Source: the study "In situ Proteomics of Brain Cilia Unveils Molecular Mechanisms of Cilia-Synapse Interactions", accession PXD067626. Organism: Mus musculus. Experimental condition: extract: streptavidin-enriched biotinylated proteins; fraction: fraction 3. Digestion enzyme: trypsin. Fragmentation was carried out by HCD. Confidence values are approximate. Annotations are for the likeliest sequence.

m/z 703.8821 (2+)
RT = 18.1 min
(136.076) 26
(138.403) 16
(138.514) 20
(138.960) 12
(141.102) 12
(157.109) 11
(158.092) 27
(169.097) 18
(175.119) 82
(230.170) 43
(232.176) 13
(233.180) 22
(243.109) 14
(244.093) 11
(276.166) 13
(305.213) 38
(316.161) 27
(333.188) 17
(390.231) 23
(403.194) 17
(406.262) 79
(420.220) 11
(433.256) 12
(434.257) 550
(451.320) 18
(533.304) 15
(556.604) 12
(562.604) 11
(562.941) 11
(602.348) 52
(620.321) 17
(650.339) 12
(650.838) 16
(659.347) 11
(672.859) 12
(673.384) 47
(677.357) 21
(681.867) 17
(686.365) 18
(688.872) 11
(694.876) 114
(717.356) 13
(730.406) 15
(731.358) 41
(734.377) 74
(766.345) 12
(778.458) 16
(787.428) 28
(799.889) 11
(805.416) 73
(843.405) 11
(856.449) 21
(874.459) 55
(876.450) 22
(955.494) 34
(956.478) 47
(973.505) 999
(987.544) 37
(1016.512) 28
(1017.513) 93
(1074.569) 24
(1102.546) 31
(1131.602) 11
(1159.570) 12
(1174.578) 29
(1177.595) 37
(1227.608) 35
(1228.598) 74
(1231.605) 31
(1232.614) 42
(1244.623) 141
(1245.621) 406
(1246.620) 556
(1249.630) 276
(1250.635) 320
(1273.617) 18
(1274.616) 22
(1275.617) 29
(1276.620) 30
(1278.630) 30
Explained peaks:
973.505,y_11
434.257,b_1
694.876,precursor-H2O²⁺
175.119,y_1
406.262,a_1
734.377,y_8
805.416,y_9
874.459,b_7
602.348,b_3
673.384,b_4
956.478,y_11-NH3
305.213,cleaved tag
987.544,b_8
955.494,y_11-H2O
787.428,b_6
316.161,y_3-NH3
158.092,y_1-NH3
1074.569,b_9
876.450,y_10
677.357,y_7
856.449,b_7-H2O
169.097,int. PA
333.188,y_3
403.194,y_4-NH3
533.304,y_5
730.406,b_5
276.166,y_2
717.356,y_8-NH3
141.102,int. PA-CO
1131.602,b_10
420.220,y_4
659.347,y_7-H2O
157.109,y_1-H2O
Proposed sequence: (+304.21)-EPAAGGSLSGTR (almost certain, 99%)
PTMs: a TMTpro tag on the N-terminus
Formula: C52[13C]7H100N16[15N]2O21
Precursor mass error: +0.7 ppm
Backbone bonds with an ion: 11 of 11
Source protein: TBC1 domain family member 10A (Tbc1d10a, P58802)
Protein's organism: Mus musculus
Neutral mass: 1405.750 Da